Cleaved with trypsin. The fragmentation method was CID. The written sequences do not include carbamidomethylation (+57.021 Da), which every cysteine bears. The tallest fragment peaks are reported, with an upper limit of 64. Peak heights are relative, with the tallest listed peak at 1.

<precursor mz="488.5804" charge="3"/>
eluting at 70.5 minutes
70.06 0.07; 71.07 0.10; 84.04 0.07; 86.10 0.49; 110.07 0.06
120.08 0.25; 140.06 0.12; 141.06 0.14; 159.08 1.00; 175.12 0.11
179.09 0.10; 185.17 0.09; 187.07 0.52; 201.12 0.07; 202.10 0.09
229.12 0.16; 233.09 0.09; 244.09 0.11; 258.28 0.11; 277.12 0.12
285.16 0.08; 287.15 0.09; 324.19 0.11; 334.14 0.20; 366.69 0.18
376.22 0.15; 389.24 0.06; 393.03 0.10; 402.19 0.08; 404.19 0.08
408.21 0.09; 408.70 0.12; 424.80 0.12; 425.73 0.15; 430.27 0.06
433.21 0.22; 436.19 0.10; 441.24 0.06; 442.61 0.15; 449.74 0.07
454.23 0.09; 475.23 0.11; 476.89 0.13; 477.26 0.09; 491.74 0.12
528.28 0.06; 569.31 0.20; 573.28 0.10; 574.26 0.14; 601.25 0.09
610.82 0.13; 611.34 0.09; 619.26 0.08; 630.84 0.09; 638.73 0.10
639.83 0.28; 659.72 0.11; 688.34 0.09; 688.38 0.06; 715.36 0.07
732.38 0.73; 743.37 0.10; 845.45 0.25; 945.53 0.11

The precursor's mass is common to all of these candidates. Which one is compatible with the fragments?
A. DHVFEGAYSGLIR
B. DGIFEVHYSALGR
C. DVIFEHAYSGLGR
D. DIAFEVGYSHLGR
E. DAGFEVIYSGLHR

Option E: DAGFEVIYSGLHR. b and y ions with a match: 1 for A, 2 for B, 1 for C, 6 for D and 9 for E.

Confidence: very strong
Peaks accounted for: 159.08 is a(2)+ | 732.38 is y(6)+ | 187.07 is b(2)+ | 86.10 is Imm-L/I | 120.08 is Imm-F | 845.45 is y(7)+ | 569.31 is y(5)+ | 334.14 is internal GFE | 366.69 is y(6)++ | 229.12 is internal EV | 610.82 is y(10)++ | 244.09 is b(3)+ | 175.12 is y(1)+ | 601.25 is b(6)-H2O+ | 619.26 is b(6)+ | 285.16 is y(5)++ | 715.36 is y(6)-NH3+ | 201.12 is internal EV-CO | 84.04 is Imm-E-H2O | 528.28 is y(9)-H2O++ | 110.07 is Imm-H